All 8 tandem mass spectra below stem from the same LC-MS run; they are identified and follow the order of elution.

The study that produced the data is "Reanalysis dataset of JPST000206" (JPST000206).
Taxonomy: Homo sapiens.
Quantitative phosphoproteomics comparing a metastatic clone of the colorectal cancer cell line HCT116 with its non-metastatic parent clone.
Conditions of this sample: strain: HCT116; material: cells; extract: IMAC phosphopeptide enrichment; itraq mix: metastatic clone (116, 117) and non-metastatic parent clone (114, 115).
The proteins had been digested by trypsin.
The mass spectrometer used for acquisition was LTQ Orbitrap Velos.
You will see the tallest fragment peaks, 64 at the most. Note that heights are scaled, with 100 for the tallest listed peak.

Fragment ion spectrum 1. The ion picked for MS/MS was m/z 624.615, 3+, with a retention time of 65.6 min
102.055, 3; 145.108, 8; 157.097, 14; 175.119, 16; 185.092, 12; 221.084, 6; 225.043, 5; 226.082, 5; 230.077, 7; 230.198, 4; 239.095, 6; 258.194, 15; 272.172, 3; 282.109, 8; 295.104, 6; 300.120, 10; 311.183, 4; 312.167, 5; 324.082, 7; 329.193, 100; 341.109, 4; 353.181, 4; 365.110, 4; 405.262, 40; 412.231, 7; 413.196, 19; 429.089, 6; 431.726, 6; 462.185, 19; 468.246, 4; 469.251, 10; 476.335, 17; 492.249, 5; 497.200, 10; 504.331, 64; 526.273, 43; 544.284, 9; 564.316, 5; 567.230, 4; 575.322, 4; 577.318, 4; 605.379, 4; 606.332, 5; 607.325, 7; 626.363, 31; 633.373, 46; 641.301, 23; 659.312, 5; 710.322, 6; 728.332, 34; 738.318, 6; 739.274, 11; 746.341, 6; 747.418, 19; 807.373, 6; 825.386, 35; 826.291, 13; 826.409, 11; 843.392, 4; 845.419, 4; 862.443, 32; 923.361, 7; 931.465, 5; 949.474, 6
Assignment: (+144.10)-LFVENDSPSDGGT(+79.97)PGR - 99%
Elemental formula: C73[13C]3H119N21[15N]O31P | Matched intensity: 76% | Bond coverage: 11 of 15
Peaks accounted for:
- 329.193: y(3)
- 504.331: b(3)
- 633.373: b(4)
- 526.273: y(6)-H3PO4
- 405.262: b(2)
- 825.386: y(9)-H3PO4
- 728.332: y(8)-H3PO4
- 862.443: b(6)
- 641.301: y(7)-H3PO4
- 413.196: y(9)-H3PO4^2+
- 462.185: y(9)^2+
- 747.418: b(5)
- 476.335: a(3)
- 175.119: y(1)
- 258.194: b(1)
- 157.097: internal-SP-CO
- 185.092: internal-SP
- 739.274: y(7)
- 300.120: internal-DSP
- 469.251: y(5)-H3PO4
- 282.109: internal-DSP-H2O
- 145.108: whole tag
- 230.077: internal-ND
- 412.231: y(4)-H3PO4
- 923.361: y(9)
- 949.474: b(7)
- 931.465: b(7)-H2O
- 312.167: y(3)-NH3
- 605.379: a(4)
- 845.419: b(6)-NH3
- 230.198: a(1)
- 567.230: y(5)
- 311.183: y(3)-H2O
- 102.055: immonium E

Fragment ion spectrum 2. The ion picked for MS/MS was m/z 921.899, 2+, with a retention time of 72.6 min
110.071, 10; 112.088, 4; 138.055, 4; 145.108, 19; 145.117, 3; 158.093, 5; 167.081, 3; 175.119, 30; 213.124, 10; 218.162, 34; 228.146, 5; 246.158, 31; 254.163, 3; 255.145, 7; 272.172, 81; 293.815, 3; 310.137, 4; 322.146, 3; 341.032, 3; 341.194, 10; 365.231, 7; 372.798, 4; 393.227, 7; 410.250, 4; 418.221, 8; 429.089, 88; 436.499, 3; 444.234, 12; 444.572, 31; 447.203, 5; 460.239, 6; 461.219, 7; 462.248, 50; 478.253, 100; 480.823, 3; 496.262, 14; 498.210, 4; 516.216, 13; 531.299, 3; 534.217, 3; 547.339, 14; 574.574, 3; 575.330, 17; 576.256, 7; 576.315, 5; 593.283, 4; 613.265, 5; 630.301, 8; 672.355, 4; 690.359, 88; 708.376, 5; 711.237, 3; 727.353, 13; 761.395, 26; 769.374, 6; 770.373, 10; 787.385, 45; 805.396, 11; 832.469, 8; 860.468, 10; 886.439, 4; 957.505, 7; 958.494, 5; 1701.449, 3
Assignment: (+144.10)-TFS(+79.97)LDAVPPDHS(+79.97)PR - 99%
Elemental formula: C72[13C]3H117N20[15N]O29P2 | Matched intensity: 64% | Bond coverage: 4 of 13
Peaks accounted for:
- 478.253: y(4)-H3PO4
- 690.359: b(5)-H3PO4
- 272.172: y(2)
- 462.248: b(3)-H3PO4
- 787.385: y(7)-H3PO4
- 218.162: a(1)
- 246.158: b(1)
- 175.119: y(1)
- 761.395: b(6)-H3PO4
- 145.108: whole tag
- 575.330: b(4)-H3PO4
- 860.468: b(7)-H3PO4
- 341.194: y(3)-H3PO4
- 110.071: immonium H
- 365.231: a(2)
- 957.505: b(8)-H3PO4
- 393.227: b(2)
- 255.145: y(2)-NH3
- 158.093: y(1)-NH3
- 958.494: b(8)-H3PO4 isotope
- 447.203: internal-PPDH
- 593.283: y(5)-H3PO4
- 886.439: y(8)-H3PO4
- 310.137: internal-PPD
- 112.088: immonium R-NH3
- 254.163: y(2)-H2O

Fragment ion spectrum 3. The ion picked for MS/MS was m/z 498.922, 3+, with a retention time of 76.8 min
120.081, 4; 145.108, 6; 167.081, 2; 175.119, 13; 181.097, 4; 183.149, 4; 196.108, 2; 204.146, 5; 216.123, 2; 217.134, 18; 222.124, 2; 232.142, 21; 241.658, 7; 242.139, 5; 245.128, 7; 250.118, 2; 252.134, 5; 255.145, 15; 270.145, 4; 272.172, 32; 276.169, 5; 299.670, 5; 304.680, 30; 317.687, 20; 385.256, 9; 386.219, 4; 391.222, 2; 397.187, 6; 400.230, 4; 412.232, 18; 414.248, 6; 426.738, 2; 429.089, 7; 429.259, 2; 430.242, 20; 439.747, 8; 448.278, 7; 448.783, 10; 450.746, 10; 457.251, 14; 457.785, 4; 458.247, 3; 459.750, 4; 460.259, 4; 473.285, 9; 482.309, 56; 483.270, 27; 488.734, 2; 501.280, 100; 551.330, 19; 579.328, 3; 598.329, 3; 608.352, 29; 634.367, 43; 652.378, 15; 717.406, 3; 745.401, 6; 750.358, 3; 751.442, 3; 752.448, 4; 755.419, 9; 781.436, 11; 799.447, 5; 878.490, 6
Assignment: (+144.10)-SPTAPFTS(+79.97)PLPR - 98%
Elemental formula: C62[13C]3H104N16[15N]O21P | Matched intensity: 61% | Bond coverage: 9 of 11
Peaks accounted for:
- 501.280: b(4)
- 482.309: y(4)
- 272.172: y(2)
- 483.270: b(4)-H2O
- 232.142: b(1)
- 430.242: b(3)
- 551.330: y(5)-H3PO4
- 412.232: b(3)-H2O
- 217.134: internal-PF-CO
- 652.378: y(6)-H3PO4
- 255.145: y(2)-NH3
- 175.119: y(1)
- 473.285: a(4)
- 385.256: y(3)
- 241.658: y(4)^2+
- 245.128: internal-PF
- 145.108: whole tag
- 745.401: b(6)
- 799.447: y(7)-H3PO4
- 204.146: a(1)
- 252.134: internal-PTA-H2O
- 276.169: y(5)-H3PO4^2+
- 120.081: immonium F
- 270.145: internal-PTA
- 400.230: y(7)-H3PO4^2+
- 598.329: b(5)
- 717.406: a(6)
- 750.358: y(6)
- 488.734: y(8)-H2O^2+

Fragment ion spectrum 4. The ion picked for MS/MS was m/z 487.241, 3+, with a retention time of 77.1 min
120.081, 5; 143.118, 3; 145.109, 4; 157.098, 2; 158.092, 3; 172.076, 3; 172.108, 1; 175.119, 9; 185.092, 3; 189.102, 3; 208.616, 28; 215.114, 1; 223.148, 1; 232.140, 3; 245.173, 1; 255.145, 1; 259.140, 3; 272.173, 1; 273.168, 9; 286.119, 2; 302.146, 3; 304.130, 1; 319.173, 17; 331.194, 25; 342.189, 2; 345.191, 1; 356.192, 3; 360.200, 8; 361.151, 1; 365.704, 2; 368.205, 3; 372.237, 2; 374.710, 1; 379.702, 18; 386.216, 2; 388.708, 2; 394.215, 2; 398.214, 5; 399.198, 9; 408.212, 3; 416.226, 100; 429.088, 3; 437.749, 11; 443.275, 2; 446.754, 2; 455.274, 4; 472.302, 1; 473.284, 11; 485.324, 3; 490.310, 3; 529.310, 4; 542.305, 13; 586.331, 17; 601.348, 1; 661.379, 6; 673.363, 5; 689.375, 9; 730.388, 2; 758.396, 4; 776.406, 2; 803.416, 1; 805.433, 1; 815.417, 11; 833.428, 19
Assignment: (+144.10)-QSIS(+79.97)FSGLPSGR - 98%
Elemental formula: C57[13C]3H99N17[15N]O22P | Matched intensity: 68% | Bond coverage: 10 of 11
Peaks accounted for:
- 416.226: y(4)
- 208.616: y(4)^2+
- 833.428: b(7)-H3PO4
- 319.173: y(3)
- 586.331: y(6)
- 542.305: b(4)-H3PO4
- 473.284: b(3)
- 273.168: b(1)
- 689.375: b(5)-H3PO4
- 175.119: y(1)
- 399.198: y(4)-NH3
- 360.200: b(2)
- 398.214: y(4)-H2O
- 673.363: y(7)
- 120.081: immonium F
- 529.310: y(5)
- 455.274: b(3)-H2O
- 145.109: whole tag
- 232.140: y(2)
- 302.146: y(3)-NH3
- 158.092: y(1)-NH3
- 185.092: internal-PS
- 776.406: b(6)-H3PO4
- 157.098: internal-PS-CO
- 342.189: b(2)-H2O
- 215.114: y(2)-NH3
- 245.173: a(1)

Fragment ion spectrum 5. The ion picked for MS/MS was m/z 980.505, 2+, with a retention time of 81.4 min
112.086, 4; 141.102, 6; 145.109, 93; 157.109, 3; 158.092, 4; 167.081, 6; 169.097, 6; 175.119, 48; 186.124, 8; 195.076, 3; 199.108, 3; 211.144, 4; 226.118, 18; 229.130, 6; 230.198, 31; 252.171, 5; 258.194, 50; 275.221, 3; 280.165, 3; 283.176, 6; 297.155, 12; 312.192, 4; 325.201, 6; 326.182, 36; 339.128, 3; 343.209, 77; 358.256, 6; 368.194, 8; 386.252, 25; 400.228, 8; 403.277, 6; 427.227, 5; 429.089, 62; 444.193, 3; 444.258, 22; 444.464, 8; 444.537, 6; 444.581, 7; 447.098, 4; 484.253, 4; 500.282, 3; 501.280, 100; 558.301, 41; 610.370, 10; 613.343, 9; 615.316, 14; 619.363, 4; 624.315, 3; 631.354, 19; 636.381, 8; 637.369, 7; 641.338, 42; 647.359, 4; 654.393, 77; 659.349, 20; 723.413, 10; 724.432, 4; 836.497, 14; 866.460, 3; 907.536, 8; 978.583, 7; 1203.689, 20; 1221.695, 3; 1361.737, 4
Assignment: (+144.10)-LQDGTPQAALS(+79.97)PLTPAR - 99%
Elemental formula: C79[13C]3H139N23[15N]O29P | Matched intensity: 81% | Bond coverage: 9 of 16
Peaks accounted for:
- 501.280: b(3)
- 145.109: whole tag
- 343.209: y(3)
- 654.393: y(6)
- 258.194: b(1)
- 175.119: y(1)
- 641.338: b(5)-H2O
- 558.301: b(4)
- 326.182: y(3)-NH3
- 230.198: a(1)
- 386.252: b(2)
- 444.258: y(4)
- 1203.689: y(12)-H3PO4
- 659.349: b(5)
- 631.354: a(5)
- 226.118: internal-PQ
- 836.497: y(8)-H3PO4
- 297.155: internal-PQA
- 723.413: y(7)-H3PO4
- 907.536: y(9)-H3PO4
- 368.194: internal-PQAA
- 636.381: y(6)-H2O
- 978.583: y(10)-H3PO4
- 637.369: y(6)-NH3
- 325.201: y(3)-H2O
- 358.256: a(2)
- 169.097: internal-PA
- 229.130: y(2)-NH3
- 141.102: internal-PA-CO
- 427.227: y(4)-NH3
- 484.253: b(3)-NH3
- 312.192: internal-PLT
- 211.144: internal-PL
- 112.086: immonium R-NH3
- 158.092: y(1)-NH3
- 199.108: internal-TP
- 157.109: y(1)-H2O

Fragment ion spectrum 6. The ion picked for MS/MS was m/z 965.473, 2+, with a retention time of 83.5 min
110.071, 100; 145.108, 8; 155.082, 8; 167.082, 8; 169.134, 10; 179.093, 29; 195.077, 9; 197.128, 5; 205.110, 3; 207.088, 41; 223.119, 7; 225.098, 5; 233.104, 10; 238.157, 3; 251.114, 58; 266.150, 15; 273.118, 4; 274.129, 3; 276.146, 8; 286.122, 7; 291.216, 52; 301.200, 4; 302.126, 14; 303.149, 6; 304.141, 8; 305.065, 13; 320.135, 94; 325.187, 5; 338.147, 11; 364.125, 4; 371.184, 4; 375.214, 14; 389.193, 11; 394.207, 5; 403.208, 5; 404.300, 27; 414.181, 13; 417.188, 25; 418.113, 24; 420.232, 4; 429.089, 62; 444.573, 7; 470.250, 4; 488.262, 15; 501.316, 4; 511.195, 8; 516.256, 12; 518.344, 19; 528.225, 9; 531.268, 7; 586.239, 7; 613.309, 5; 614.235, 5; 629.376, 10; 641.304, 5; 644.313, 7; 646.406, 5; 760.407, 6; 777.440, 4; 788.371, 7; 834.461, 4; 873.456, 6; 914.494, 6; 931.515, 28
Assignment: (+42.01)-AHS(+79.97)PVQSGLPGMQNLK(+144.10) - 98%
Elemental formula: C77[13C]3H133N23[15N]O27PS | Matched intensity: 65% | Bond coverage: 10 of 15
Peaks accounted for:
- 110.071: immonium H
- 320.135: b(3)-H3PO4
- 251.114: b(2)
- 291.216: y(1)
- 931.515: y(7)
- 404.300: y(2)
- 417.188: b(4)-H3PO4
- 418.113: b(3)
- 518.344: y(3)
- 414.181: internal-PGMQ
- 305.065: internal-HS(+79.97)
- 516.256: b(5)-H3PO4
- 169.134: internal-PV-CO
- 233.104: b(2)-H2O
- 629.376: y(4)-NH3
- 528.225: internal-PGMQN
- 145.108: whole tag
- 155.082: internal-PG
- 644.313: b(6)-H3PO4
- 586.239: a(5)
- 286.122: internal-PGM
- 788.371: b(8)-H3PO4
- 223.119: a(2)
- 914.494: y(7)-NH3
- 760.407: y(5)-NH3
- 614.235: b(5)
- 646.406: y(4)
- 325.187: internal-PVQ
- 197.128: internal-PV
- 641.304: internal-PGMQNL
- 273.118: internal-QSG
- 501.316: y(3)-NH3
- 834.461: y(6)
- 364.125: internal-S(+79.97)PV
- 777.440: y(5)

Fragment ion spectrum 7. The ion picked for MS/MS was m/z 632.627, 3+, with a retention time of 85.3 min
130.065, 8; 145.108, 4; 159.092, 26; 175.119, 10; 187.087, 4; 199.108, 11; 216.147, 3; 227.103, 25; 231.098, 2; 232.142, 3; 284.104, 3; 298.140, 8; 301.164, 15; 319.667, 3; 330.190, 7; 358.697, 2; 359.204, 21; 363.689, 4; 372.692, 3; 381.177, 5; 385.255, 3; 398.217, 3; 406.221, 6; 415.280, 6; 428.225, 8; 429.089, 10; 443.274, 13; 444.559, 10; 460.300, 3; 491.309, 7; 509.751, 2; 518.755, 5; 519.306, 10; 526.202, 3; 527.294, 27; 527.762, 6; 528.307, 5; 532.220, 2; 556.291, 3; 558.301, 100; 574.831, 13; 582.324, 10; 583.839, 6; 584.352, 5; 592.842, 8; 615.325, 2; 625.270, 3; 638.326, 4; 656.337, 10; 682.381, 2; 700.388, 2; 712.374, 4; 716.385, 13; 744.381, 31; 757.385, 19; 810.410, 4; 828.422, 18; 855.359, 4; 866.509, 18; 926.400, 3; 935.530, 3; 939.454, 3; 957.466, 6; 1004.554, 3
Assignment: (+144.10)-AGGLDWPEATEVS(+79.97)PSR - 98%
Elemental formula: C76[13C]3H123N21[15N]O30P | Matched intensity: 65% | Bond coverage: 11 of 15
Peaks accounted for:
- 558.301: b(5)
- 744.381: b(6)
- 527.294: y(5)-H3PO4
- 159.092: immonium W
- 227.103: internal-PE
- 359.204: y(3)
- 757.385: y(7)-H3PO4
- 828.422: y(8)-H3PO4
- 443.274: b(4)
- 716.385: a(6)
- 199.108: internal-PE-CO
- 175.119: y(1)
- 656.337: y(6)-H3PO4
- 428.225: y(4)-H3PO4
- 298.140: internal-PEA
- 330.190: b(3)
- 527.762: y(10)-H3PO4^2+
- 957.466: y(9)-H3PO4
- 415.280: a(4)
- 855.359: y(7)
- 145.108: whole tag
- 625.270: y(5)
- 216.147: b(1)
- 526.202: y(4)
- 926.400: y(8)
- 231.098: internal-TE

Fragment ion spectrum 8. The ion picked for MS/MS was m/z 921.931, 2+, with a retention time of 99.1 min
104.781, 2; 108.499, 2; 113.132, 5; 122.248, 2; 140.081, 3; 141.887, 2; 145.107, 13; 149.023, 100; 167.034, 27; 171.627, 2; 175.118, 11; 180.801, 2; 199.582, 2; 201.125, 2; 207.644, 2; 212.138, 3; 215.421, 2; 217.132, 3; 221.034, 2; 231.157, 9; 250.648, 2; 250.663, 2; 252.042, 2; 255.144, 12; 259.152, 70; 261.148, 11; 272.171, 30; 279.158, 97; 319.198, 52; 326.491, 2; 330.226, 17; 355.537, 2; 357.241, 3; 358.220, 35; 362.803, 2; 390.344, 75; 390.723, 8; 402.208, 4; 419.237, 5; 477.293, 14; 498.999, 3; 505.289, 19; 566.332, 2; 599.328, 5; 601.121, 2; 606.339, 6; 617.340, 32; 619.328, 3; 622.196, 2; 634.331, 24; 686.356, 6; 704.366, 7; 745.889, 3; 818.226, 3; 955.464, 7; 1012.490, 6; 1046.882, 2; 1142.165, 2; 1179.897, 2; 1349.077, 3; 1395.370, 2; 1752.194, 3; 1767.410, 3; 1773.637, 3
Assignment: (+144.10)-NVFEVGPGDS(+79.97)PTFPR - 99%
Elemental formula: C77[13C]3H120N20[15N]O27P | Matched intensity: 40% | Bond coverage: 8 of 14
Peaks accounted for:
- 259.152: b(1)
- 358.220: b(2)
- 617.340: y(5)
- 272.171: y(2)
- 634.331: b(4)
- 505.289: b(3)
- 330.226: a(2)
- 477.293: a(3)
- 145.107: whole tag
- 255.144: y(2)-NH3
- 175.118: y(1)
- 231.157: a(1)
- 955.464: y(9)-H3PO4
- 606.339: a(4)
- 1012.490: y(10)-H3PO4
- 686.356: y(6)-H3PO4
- 419.237: y(3)
- 599.328: y(5)-H2O